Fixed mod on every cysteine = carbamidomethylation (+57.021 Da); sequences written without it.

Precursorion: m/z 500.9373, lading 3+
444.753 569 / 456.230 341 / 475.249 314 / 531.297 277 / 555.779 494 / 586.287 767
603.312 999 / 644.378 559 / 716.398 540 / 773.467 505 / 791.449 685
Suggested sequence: ILDISNEIQEAQK - 90%
Modified residues: none
Calculated monoisotopic mass: 1499.7831 Da
Precursor error: +4.6 ppm
Bond coverage: 3 of 12
Order not fixed by the main ion series: I1-E7, E10-K13
Assignments: 475.249 (y4); 603.312 (y5); 716.398 (y6); 586.287 (y5-NH3)

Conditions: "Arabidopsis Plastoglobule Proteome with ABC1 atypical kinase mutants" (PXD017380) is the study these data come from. The sample derives from Arabidopsis thaliana. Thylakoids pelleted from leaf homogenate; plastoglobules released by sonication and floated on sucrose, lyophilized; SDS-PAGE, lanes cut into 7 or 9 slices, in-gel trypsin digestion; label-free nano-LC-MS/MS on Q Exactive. Recorded for this sample: strain: Col-0; time: 2.5 weeks growth; medium: soil, 16 hour photoperiod. The protease used was trypsin. Run on Q Exactive.